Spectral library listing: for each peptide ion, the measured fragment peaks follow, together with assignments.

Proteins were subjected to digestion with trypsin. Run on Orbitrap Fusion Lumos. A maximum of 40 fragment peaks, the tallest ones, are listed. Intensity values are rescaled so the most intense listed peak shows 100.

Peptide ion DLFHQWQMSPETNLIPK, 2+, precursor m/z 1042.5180
168.065[20]
197.128[39]
201.123[21] a2
204.086[40]
212.102[20]
215.138[33]
227.102[29]
244.165[100] y2
266.124[19]
353.181[35]
371.191[21]
390.195[20]
442.190[22] internal-PETN
459.225[22]
504.240[34]
513.245[36] b4
530.273[19]
555.275[18] internal-PETNL
605.285[55]
606.274[27]
641.303[77] b5
752.352[78]
827.380[31] b6
872.437[50]
922.449[31]
955.436[57] b7
959.472[38]
1009.484[45]
1059.515[39]
1080.521[44]
1086.477[62] b8
1151.564[46]
1155.490[53] b9-H2O
1160.553[19]
1173.503[66] b9
1259.627[20]
1330.670[33]
1379.672[34]
1544.782[18]
1614.721[34]
How sure: near certain

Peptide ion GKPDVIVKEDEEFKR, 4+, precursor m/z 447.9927
147.109[13]
169.097[14] b2-NH3
175.119[29] y1
180.102[49]
185.092[18]
213.087[37]
244.165[14]
261.126[14]
272.172[49]
283.140[16]
312.156[28] internal-PDV
355.208[33]
371.239[16]
450.282[22] y3
456.256[76]
480.245[20] b5-NH3
491.217[44]
497.272[16] b5
569.341[40]
579.324[24] y4
611.361[13]
638.315[27]
666.355[13]
683.382[45]
708.367[26] y5
710.426[16]
723.045[22]
737.386[56]
753.893[22] y12++
754.407[38]
823.392[38] y6
834.446[45]
851.471[75]
952.442[77] y7
1080.531[100] y8
1143.510[15]
1179.602[71] y9
1292.700[26]
1391.747[20] y11
1603.826[25] y13
How sure: near certain

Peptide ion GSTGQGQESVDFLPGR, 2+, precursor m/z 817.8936
136.067[8]
175.119[26] y1
186.087[11] internal-GQ
187.108[8] internal-SV
228.098[10] b3-H2O
235.144[12]
263.139[11]
272.124[12]
286.140[57]
312.169[25] y3-NH3
329.194[97] y3
357.214[22]
385.208[7]
404.182[9]
431.188[7] b5
442.277[24] y4
449.203[8] internal-SVDF
541.284[17]
589.346[65] y5
688.351[21]
704.372[36] y6
759.389[56]
803.440[18] y7
874.416[25]
890.472[59] y8
971.435[15]
988.459[85]
1001.502[12] y9-H2O
1019.514[52] y9
1087.527[65]
1130.550[7] y10-NH3
1147.568[22] y10
1187.566[9] y11-NH3
1194.532[7]
1204.595[100] y11
1233.566[7]
1250.590[68]
1315.622[9] y12-NH3
1333.657[7]
1389.669[14] y13
How sure: near certain

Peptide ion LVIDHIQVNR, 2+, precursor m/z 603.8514
110.070[19] imm H
120.081[17]
129.102[66]
130.086[13]
136.076[63]
147.112[32]
175.119[33] y1
185.165[50] a2
212.103[15]
213.160[29] b2
226.119[29]
250.119[52]
261.156[20]
278.114[34]
339.204[20]
374.241[13]
377.182[46]
383.721[32] y6++
399.272[16]
516.290[33] y4
581.269[15]
629.374[56] y5
652.379[22]
701.285[13]
712.438[51]
715.411[23]
716.399[33]
720.408[13]
766.432[66] y6
821.446[18]
828.496[15]
829.500[34]
831.414[16]
866.410[28]
881.458[74] y7
915.475[15]
963.467[17]
994.547[100] y8
1006.524[17]
1187.604[26]
How sure: near certain

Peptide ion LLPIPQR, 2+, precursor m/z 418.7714
89.059[9]
110.071[6]
120.081[27]
129.102[12]
130.086[7]
133.043[5]
133.086[21]
136.076[18]
143.118[4]
145.086[8]
147.113[10]
175.119[26] y1
177.113[4]
183.149[37] internal-LP-CO
199.180[38] a2
201.123[7]
207.114[7]
211.144[9] internal-LP
226.119[6] internal-PQ
227.175[7] b2
233.164[3]
235.108[4]
249.160[7]
254.150[4]
260.196[3]
262.140[13]
315.177[4]
377.167[9]
382.218[3] y3-H2O
383.204[19] y3-NH3
400.230[100] y3
444.293[9]
513.315[9] y4
524.236[4]
559.322[18]
575.314[8]
610.366[82] y5
611.265[17]
722.386[9]
724.355[6]
How sure: very likely

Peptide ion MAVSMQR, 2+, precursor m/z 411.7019
101.071[8] imm Q
104.053[46] imm M
110.071[7]
120.081[25]
129.102[26]
130.068[24]
130.086[9]
136.076[11]
143.118[10]
147.113[15]
158.063[8]
158.092[9] y1-NH3
167.082[6]
173.128[10]
175.090[66] a2
175.119[43] y1
187.144[9]
201.124[7]
203.085[40] b2
226.119[8]
235.108[42]
244.166[13]
260.106[5] internal-MQ
261.156[9]
269.125[6]
286.151[19] y2-NH3
303.177[6] y2
317.193[9]
417.190[7] y3-NH3
424.219[8]
434.217[14] y3
446.235[19]
504.225[10] y4-NH3
521.249[93] y4
523.286[7]
561.262[39]
609.296[9]
620.316[100] y5
691.354[97] y6
823.490[10]
How sure: near certain